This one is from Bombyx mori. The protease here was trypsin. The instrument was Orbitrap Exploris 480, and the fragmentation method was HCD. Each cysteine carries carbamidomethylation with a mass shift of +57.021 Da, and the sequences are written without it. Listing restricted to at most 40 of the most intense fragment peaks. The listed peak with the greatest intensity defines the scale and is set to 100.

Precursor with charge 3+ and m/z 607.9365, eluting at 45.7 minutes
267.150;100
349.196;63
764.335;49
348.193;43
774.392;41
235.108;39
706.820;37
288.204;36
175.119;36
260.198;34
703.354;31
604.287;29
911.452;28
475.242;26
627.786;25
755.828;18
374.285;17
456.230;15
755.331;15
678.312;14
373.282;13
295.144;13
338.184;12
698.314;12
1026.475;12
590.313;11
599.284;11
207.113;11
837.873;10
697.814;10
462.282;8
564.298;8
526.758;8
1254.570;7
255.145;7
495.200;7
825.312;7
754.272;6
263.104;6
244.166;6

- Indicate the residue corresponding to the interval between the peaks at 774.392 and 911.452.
  The residue mass of histidine (H) is 137.059, which matches the gap of 137.060.

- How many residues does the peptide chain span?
  It contains 16 residues.

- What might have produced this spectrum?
  FFDGTGGNDHAVEHYR, 99%

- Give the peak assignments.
  y1 (175.119), FD-CO internal (235.108), FD internal (263.104), a2 (267.150), b2 (295.144), y2 (338.184), y7++ (456.230), y3 (475.242), y4 (604.287), y11++ (627.786), y12++ (678.312), y13-H2O++ (697.814), y13-NH3++ (698.314), y5 (703.354), y13++ (706.820), y14-H2O++ (755.331), y14-NH3++ (755.828), y14++ (764.335), y6 (774.392), y15++ (837.873), y7 (911.452), y8 (1026.475), y11 (1254.570)